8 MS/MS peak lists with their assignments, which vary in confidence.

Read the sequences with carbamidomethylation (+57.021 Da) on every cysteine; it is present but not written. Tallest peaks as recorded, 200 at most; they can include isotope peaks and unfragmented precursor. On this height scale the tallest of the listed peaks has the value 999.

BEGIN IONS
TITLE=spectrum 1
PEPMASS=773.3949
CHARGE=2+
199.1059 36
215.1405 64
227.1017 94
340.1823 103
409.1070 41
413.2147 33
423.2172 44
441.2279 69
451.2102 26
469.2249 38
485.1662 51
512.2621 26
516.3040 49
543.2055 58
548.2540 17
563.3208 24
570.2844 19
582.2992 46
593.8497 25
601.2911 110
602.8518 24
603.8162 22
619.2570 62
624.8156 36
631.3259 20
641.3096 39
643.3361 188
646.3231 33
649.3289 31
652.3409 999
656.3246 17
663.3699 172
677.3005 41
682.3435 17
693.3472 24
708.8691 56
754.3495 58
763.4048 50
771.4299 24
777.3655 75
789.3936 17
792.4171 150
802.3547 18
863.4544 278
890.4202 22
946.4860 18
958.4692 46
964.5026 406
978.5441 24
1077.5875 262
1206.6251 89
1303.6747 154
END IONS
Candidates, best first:
1. ELPELTAEFIK(succ)R	90%
Mods: succinylation on K11
Chemical formula: C70H112N16O23
Share of listed intensity explained: 72%
Assignments: 199.1059 [int(PE-CO)], 227.1017 [int(PE)], 340.1823 [b3], 441.2279 [a4], 451.2102 [b4-H2O], 469.2249 [b4], 516.3040 [y3], 603.8162 [y9^2+], 641.3096 [int(PELTAE)], 643.3361 [y10-H2O^2+], 652.3409 [y10^2+], 663.3699 [y4], 792.4171 [y5], 863.4544 [y6], 946.4860 [y7-H2O], 964.5026 [y7], 1077.5875 [y8], 1206.6251 [y9], 1303.6747 [y10]

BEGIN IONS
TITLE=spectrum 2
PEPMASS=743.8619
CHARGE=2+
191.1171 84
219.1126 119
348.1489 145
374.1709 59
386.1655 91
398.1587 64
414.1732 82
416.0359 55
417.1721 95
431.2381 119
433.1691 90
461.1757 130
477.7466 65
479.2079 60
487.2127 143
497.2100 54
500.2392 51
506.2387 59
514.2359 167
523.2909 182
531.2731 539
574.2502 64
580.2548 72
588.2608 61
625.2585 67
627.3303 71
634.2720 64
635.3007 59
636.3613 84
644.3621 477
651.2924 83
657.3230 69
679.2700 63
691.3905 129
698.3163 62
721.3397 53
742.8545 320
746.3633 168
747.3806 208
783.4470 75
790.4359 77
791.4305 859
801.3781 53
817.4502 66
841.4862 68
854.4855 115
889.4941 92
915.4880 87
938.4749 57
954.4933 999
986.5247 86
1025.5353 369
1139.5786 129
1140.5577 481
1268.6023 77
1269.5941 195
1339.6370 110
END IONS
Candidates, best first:
1. FAENAYFIK(succ)QR	90%
Mods: succinylation on K9
Chemical formula: C69H99N17O20
Share of listed intensity explained: 48%
Assignments: 191.1171 [a2], 219.1126 [b2], 348.1489 [b3], 477.7466 [y6^2+], 531.2731 [y3], 627.3303 [y4-NH3], 644.3621 [y4], 679.2700 [b6-NH3], 791.4305 [y5], 954.4933 [y6], 1025.5353 [y7], 1139.5786 [y8], 1268.6023 [y9], 1339.6370 [y10]

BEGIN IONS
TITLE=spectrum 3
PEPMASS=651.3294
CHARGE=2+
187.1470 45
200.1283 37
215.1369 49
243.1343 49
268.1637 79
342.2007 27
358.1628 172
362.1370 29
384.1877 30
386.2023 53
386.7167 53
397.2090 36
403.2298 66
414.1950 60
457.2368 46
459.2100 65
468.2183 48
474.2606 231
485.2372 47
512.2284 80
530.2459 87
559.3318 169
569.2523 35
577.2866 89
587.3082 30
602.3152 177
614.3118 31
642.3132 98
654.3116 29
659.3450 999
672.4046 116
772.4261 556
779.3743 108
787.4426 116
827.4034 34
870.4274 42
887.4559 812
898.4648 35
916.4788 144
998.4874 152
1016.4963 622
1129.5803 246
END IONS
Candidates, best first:
1. ATLEDLGQAK(succ)R	90%
Mods: succinylation on K10
Chemical formula: C54H92N16O21
Share of listed intensity explained: 78%
Assignments: 215.1369 [int(TL)], 243.1343 [int(LE)], 268.1637 [b3-H2O], 386.2023 [y2-NH3], 386.7167 [y6^2+], 397.2090 [b4-H2O], 403.2298 [y2], 414.1950 [int(DLGQ)], 457.2368 [y3-NH3], 459.2100 [int(TLED)], 474.2606 [y3], 485.2372 [int(GQAK(succ))], 512.2284 [b5-H2O], 530.2459 [b5], 602.3152 [y4], 642.3132 [y5-NH3], 659.3450 [y5], 772.4261 [y6], 870.4274 [y7-NH3], 887.4559 [y7], 998.4874 [y8-H2O], 1016.4963 [y8], 1129.5803 [y9]

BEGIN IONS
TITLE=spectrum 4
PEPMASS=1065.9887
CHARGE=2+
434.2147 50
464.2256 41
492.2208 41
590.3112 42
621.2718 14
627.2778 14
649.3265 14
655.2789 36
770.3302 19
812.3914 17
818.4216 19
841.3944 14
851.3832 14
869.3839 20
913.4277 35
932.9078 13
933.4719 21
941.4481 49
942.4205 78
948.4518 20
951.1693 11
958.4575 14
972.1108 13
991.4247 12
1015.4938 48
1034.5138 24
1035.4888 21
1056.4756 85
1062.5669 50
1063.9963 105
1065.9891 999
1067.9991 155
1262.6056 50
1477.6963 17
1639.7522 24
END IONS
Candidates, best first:
1. FTGWYDVDLSEK(succ)GVSEAK	40%
Assignments: 434.2147 [y4], 464.2256 [a4], 492.2208 [b4], 590.3112 [y6], 655.2789 [b5], 818.4216 [y7], 851.3832 [b7-H2O], 869.3839 [b7], 913.4277 [y15^2+], 1034.5138 [y9], 1065.9891 [p^2+], 1262.6056 [y11], 1639.7522 [y14]

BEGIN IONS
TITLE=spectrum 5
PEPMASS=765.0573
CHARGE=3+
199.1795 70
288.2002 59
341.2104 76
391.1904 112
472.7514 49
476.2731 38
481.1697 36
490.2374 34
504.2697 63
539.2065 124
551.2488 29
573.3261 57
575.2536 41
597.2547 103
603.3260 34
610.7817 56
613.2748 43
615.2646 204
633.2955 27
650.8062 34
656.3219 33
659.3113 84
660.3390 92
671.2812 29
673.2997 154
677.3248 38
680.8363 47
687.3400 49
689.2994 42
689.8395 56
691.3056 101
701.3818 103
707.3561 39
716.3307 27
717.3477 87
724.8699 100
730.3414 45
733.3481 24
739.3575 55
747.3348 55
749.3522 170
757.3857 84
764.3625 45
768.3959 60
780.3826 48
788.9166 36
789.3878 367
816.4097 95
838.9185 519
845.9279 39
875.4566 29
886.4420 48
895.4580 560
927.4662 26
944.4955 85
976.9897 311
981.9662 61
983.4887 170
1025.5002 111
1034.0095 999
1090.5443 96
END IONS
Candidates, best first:
1. LINYLVEEFK(succ)KDQGIDLR	85%
Mods: succinylation on K10
Chemical formula: C104H165N25O33
Share of listed intensity explained: 62%
Assignments: 199.1795 [a2], 288.2002 [y2], 341.2104 [b3], 391.1904 [int(INY)], 472.7514 [y8^2+], 504.2697 [b4], 573.3261 [y5], 660.3390 [y10^2+], 701.3818 [y6], 724.8699 [y11^2+], 780.3826 [y12-H2O^2+], 789.3878 [y12^2+], 816.4097 [y7], 838.9185 [y13^2+], 886.4420 [y14-H2O^2+], 895.4580 [y14^2+], 927.4662 [y8-NH3], 944.4955 [y8], 976.9897 [y15^2+], 1025.5002 [y16-NH3^2+], 1034.0095 [y16^2+], 1090.5443 [y17^2+]

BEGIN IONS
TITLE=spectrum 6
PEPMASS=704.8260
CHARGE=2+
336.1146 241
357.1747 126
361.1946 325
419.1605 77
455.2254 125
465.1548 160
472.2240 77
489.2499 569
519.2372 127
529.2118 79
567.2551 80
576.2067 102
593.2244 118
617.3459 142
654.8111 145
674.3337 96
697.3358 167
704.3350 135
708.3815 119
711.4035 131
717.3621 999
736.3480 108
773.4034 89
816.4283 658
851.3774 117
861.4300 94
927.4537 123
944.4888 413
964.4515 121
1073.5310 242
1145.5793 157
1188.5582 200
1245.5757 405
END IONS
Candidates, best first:
1. YGDEQVK(succ)QWR	90%
Mods: succinylation on K7
Chemical formula: C62H89N17O21
Share of listed intensity explained: 68%
Assignments: 336.1146 [b3], 357.1747 [int(K(succ)Q)], 361.1946 [y2], 465.1548 [b4], 472.2240 [y3-NH3], 489.2499 [y3], 593.2244 [b5], 717.3621 [y4], 816.4283 [y5], 927.4537 [y6-NH3], 944.4888 [y6], 1073.5310 [y7], 1188.5582 [y8], 1245.5757 [y9]

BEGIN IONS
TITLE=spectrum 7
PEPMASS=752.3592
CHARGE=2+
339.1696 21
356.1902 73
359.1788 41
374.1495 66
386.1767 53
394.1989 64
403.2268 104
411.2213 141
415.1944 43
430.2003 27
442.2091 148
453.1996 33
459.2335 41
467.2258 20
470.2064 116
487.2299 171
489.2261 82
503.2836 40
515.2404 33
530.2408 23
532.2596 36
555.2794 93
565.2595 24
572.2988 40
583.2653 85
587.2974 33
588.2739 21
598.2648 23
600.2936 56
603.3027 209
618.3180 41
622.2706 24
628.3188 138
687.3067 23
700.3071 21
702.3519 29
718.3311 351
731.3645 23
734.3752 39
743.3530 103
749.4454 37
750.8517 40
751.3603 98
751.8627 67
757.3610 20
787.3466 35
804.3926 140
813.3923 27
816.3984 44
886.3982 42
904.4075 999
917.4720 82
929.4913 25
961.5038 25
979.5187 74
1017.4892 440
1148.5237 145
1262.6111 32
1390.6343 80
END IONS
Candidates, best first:
1. IGANMIWDAEK(succ)R	90%
Mods: succinylation on K11
Chemical formula: C65H102N18O21S
Share of listed intensity explained: 58%
Assignments: 356.1902 [b4], 374.1495 [int(GANM)], 403.2268 [y2], 415.1944 [int(IWD)], 459.2335 [a5], 470.2064 [b5-NH3], 487.2299 [b5], 515.2404 [y3-NH3], 603.3027 [y4], 687.3067 [y11-NH3^2+], 718.3311 [y5], 743.3530 [p-H2O^2+], 886.3982 [y6-H2O], 904.4075 [y6], 1017.4892 [y7], 1148.5237 [y8], 1390.6343 [y11]

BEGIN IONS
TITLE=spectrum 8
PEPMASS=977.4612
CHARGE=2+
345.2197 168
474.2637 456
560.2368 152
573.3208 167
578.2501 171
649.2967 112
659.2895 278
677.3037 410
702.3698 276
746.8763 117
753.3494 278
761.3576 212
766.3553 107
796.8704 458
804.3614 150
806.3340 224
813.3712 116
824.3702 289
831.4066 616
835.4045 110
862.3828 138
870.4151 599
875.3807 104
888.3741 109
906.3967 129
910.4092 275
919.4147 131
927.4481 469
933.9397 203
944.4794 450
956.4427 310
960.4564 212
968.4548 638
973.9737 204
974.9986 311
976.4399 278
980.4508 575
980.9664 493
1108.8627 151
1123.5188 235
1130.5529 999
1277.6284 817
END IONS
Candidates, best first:
1. VDFSK(succ)FGEIEEVELGR	40%
Assignments: 345.2197 [y3], 474.2637 [y4], 573.3208 [y5], 659.2895 [b5-H2O], 677.3037 [b5], 702.3698 [y6], 824.3702 [b6], 831.4066 [y7], 870.4151 [y14^2+], 919.4147 [y15-NH3^2+], 968.4548 [p-H2O^2+], 1123.5188 [b9], 1130.5529 [y10], 1277.6284 [y11]

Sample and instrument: The peptides come from proteins digested with trypsin.